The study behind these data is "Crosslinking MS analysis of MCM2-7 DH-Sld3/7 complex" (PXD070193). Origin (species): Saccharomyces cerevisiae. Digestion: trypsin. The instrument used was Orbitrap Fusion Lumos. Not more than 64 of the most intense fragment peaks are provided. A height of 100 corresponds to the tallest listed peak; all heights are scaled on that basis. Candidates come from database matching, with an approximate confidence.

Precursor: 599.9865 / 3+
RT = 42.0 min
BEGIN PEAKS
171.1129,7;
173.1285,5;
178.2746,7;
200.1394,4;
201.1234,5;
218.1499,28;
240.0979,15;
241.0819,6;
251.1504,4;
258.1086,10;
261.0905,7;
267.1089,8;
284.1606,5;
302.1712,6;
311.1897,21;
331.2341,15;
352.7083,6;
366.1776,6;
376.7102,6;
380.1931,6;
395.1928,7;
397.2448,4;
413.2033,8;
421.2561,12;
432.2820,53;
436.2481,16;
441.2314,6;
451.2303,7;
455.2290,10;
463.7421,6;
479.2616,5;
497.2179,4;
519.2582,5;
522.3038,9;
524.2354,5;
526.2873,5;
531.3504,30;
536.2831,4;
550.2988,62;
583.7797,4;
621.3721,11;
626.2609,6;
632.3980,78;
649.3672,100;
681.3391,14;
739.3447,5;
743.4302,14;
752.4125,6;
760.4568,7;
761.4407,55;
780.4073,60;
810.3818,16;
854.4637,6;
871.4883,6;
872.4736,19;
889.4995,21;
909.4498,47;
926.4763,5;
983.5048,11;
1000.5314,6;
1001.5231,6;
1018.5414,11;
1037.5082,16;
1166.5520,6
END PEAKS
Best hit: VAIHEVMEQQ(deam)TVTIAK 99%
PTMs: deamidation on Q10; Elemental formula: C78H132N20O26S; Theoretical neutral mass: 1796.9342 Da; Precursor error: +1.9 ppm; Bonds covered: 12 of 15; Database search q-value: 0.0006
Fragment assignments: {"b(2)": 171.1129, "y(2)-H2O": 200.1394, "y(2)-NH3": 201.1234, "y(2)": 218.1499, "EQ-H2O internal": 240.0979, "IH internal": 251.1504, "EQ internal": 258.1086, "ME internal": 261.0905, "HE internal": 267.1089, "TVT-H2O internal": 284.1606, "TVT internal": 302.1712, "y(3)": 331.2341, "HEV internal": 366.1776, "IHE internal": 380.1931, "b(4)": 421.2561, "y(4)": 432.2820, "y(8)-H2O++": 436.2481, "AIHE internal": 451.2303, "b(8)++": 455.2290, "IHEV internal": 479.2616, "HEVM internal": 497.2179, "b(9)++": 519.2582, "a(5)": 522.3038, "y(5)": 531.3504, "b(5)": 550.2988, "b(10)++": 583.7797, "a(6)": 621.3721, "y(6)": 632.3980, "b(6)": 649.3672, "y(7)-H2O": 743.4302, "a(7)": 752.4125, "y(7)": 761.4407, "b(7)": 780.4073, "y(8)-H2O": 871.4883, "y(8)-NH3": 872.4736, "y(8)": 889.4995, "b(8)": 909.4498, "y(9)-H2O": 1000.5314, "y(9)-NH3": 1001.5231, "y(9)": 1018.5414, "b(9)": 1037.5082, "b(10)": 1166.5520}